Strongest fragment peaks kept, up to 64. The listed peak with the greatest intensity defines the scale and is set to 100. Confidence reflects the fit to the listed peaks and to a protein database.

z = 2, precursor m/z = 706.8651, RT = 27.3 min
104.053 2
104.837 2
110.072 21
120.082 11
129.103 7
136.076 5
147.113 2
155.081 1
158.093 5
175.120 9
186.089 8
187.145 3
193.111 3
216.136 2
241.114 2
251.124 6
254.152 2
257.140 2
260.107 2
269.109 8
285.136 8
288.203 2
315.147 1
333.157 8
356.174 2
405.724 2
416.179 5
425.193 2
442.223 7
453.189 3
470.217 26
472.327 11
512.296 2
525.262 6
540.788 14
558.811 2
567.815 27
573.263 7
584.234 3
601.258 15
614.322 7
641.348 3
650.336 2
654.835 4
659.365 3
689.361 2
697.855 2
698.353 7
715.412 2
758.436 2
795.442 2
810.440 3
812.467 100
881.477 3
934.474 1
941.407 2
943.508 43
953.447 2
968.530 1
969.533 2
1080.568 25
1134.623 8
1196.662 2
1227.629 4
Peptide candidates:
  NAFHMPQDAILR: 99%
Modified residues: none; Calculated mass: 1411.7031 Da; Error: +8.9 ppm; Bonds covered: 8 of 11; From protein: Radical SAM protein (C3Y92_20455, A0A4P6HR62); Position in protein: 66-77; Order not shown by the fragments: N1-A2, Q7-D8, A9-I10
Peaks accounted for:
175.120 y1 +R
288.203 y2 +L
472.327 y4 +AI
715.412 y6 +QD
812.467 y7 +P
943.508 y8 +M
1080.568 y9 +H
540.788 y9++
1227.629 y10 +F
614.322 y10++
186.089 b2 +NA
333.157 b3 +F
470.217 b4 +H
601.258 b5 +M
941.407 b8 +PQD
795.442 y7-NH3
315.147 b3-H2O
453.189 b4-NH3
584.234 b5-NH3
158.093 a2
442.223 a4
573.263 a5
697.855 p-H2O++
698.353 p-NH3++
241.114 internal HM-CO
257.140 internal FH-CO
269.109 internal HM
285.136 internal FH
356.174 internal AFH
416.179 internal FHM
104.053 immonium M
110.072 immonium H
120.082 immonium F

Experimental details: Sample conditions: material: cells; genotype: wild type; treatment: electron donor: methanol; dose: 20 mM; medium: sulfate basal medium with cobalt and vitamin B12; time: mid-exponential phase. The digest was prepared with trypsin. MS instrument: Orbitrap Exploris 480 | fragmentation: HCD.